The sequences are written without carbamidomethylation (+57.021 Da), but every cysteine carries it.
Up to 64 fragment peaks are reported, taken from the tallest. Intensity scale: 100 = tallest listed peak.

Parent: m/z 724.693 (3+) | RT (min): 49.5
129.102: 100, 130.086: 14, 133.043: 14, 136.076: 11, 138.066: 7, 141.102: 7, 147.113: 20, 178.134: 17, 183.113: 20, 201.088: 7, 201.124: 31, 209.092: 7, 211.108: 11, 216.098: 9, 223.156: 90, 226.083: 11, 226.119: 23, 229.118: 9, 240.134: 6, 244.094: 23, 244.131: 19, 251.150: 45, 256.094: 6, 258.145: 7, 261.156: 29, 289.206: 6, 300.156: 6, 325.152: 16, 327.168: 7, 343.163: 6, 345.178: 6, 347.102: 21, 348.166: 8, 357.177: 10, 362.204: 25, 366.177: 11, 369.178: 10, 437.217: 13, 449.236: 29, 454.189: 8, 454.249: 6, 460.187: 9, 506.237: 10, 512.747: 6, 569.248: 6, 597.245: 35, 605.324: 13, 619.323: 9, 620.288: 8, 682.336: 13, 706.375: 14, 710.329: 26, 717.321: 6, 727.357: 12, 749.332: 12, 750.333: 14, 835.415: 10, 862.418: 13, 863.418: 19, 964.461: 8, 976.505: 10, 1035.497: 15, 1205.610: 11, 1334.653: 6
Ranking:
1. HIDACIKEGLAEETGVSTNK, 99%
Modified residues: only the fixed ones
Formula: C90H150N26O34S
Intensity explained: 69%
Backbone bonds with an ion: 17 of 19
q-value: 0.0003
Protein match: Nudix hydrolase domain-containing protein (TDE_1956, Q73LA9)
Location: 32-51
Organism: Treponema denticola
Residues the ladder does not order: H1-I2, G15-V16
Peak annotations: 129.102 y1-H2O, 130.086 y1-NH3, 133.043 immonium C(cam), 147.113 y1, 201.088 int AE, 201.124 int ID-CO, 216.098 int TN, 223.156 a2, 229.118 int ID, 240.134 int KE-H2O, 244.131 y2-NH3, 251.150 b2, 258.145 int KE, 261.156 y2, 300.156 int IDA, 345.178 y3-NH3, 347.102 int DAC, 348.166 b3-H2O, 362.204 y3, 366.177 b3, 437.217 b4, 449.236 y4, 460.187 int IDAC, 512.747 b9++, 569.248 a5, 597.245 b5, 605.324 y6, 682.336 a6, 706.375 y7, 710.329 b6, 835.415 y8, 862.418 b16++, 964.461 y9, 1035.497 y10, 1205.610 y12, 1334.653 y13

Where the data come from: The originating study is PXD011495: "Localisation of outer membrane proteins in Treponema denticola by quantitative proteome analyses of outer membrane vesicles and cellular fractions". Origin (species): Treponema denticola ATCC 35405. Digestion: trypsin. Instrument: Q Exactive; fragmentation: HCD.